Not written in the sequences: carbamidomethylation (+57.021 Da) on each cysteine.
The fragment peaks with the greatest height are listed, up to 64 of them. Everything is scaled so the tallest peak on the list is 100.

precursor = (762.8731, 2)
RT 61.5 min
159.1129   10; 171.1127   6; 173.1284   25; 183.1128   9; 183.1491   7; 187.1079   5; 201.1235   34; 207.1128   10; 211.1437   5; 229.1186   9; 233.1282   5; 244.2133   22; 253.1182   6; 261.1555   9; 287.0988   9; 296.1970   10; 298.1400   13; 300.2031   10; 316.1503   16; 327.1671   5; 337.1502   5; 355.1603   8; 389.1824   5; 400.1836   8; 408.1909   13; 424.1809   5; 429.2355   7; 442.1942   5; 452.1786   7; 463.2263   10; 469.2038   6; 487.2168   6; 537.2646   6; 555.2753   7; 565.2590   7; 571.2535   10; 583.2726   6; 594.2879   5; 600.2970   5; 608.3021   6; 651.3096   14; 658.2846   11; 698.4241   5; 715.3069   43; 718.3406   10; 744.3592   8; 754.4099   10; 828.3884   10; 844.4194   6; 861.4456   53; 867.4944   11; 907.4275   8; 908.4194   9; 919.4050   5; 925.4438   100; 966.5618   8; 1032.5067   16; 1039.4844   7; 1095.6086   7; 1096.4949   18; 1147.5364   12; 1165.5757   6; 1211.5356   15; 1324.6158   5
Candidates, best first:
* LSLDGNPLGSYM(+15.99)NK	confident
Formula: C65H105N17O23S | Calculated monoisotopic mass: 1523.7290 Da | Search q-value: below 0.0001 | Source protein: Leucine-rich repeat containing protein (EHI_177990, C4M553) | Protein positions: 800-813 | Organism: Entamoeba histolytica
Explained peaks:
261.1555	y2
408.1909	y3
571.2535	y4
658.2846	y5
715.3069	y6
828.3884	y7
925.4438	y8
463.2263	y8++
1039.4844	y9
1211.5356	y11
1324.6158	y12
201.1235	b2
429.2355	b4
600.2970	b6
594.2879	y5-CH4SO
651.3096	y6-CH4SO
861.4456	y8-CH4SO
907.4275	y8-H2O
908.4194	y8-NH3
1032.5067	y10-CH4SO
1147.5364	y11-CH4SO
183.1128	b2-H2O
296.1970	b3-H2O
583.2726	b6-NH3
173.1284	a2
171.1127	internal LG
183.1491	internal PL-CO
211.1437	internal PL
229.1186	internal LD
287.0988	internal DGN
298.1400	internal SLD-H2O
316.1503	internal SLD
400.1836	internal LDGN

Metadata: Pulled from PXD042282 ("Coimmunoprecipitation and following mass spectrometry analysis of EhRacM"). Biological source: Entamoeba histolytica HM-1:IMSS. Sample conditions: strain: HM-1:IMSS; material: trophozoites; genotype: HA-EhRacM overexpression; treatment: DSP crosslinking; medium: BIS medium; extract: anti-HA co-immunoprecipitation eluate. The digest was prepared with trypsin. For these measurements the instrument was Orbitrap Fusion Lumos.